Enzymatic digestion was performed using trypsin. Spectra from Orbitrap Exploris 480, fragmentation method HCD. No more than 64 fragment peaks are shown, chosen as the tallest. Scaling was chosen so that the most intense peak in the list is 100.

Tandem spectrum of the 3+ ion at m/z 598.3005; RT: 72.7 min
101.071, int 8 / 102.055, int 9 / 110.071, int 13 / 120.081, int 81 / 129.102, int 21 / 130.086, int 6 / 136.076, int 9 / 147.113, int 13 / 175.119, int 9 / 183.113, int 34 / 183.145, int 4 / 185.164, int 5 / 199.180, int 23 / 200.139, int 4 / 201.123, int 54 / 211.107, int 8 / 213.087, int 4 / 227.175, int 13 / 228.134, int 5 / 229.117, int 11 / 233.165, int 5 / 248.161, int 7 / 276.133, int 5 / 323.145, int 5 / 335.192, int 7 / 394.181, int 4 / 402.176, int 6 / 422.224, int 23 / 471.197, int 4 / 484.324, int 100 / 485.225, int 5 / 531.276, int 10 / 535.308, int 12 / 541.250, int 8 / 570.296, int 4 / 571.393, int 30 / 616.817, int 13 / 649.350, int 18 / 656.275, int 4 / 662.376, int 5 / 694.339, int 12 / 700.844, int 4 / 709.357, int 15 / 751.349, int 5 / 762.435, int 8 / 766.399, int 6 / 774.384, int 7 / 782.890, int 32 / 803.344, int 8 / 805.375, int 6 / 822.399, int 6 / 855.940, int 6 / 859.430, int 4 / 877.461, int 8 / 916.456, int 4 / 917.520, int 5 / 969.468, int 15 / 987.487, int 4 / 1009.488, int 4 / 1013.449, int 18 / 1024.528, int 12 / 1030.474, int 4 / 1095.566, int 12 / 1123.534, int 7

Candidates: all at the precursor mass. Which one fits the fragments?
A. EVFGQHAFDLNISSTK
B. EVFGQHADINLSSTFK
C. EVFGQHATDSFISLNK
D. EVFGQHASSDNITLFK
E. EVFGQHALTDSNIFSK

A - EVFGQHAFDLNISSTK. The b and y ion matches total 14 for A, 7 for B, 7 for C, 7 for D and 7 for E.

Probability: 99%
Explained peaks: imm(Q) at 101.071, a1 at 102.055, imm(H) at 110.071, imm(F) at 120.081, y1-H2O at 129.102, y1-NH3 at 130.086, y1 at 147.113, int(LN-CO) at 200.139, a2 at 201.123, b2-H2O at 211.107, int(LN) at 228.134, b2 at 229.117, y2 at 248.161, int(GQH) at 323.145, y3 at 335.192, int(GQHA) at 394.181, y4 at 422.224, int(HAFD) at 471.197, y5 at 535.308, y11²⁺ at 616.817, y6 at 649.350, y13-NH3²⁺ at 700.844, y13²⁺ at 709.357, b7-H2O at 751.349, y7 at 762.435, y14-NH3²⁺ at 774.384, y14²⁺ at 782.890, y8 at 877.461, b9-H2O at 1013.449, y9 at 1024.528, y10 at 1095.566
Probable co-eluting peptide: LLFQYPDATK [z=2] - b2 at 227.175, y5 at 531.276, y6 at 694.339, y7 at 822.399, y8 at 969.468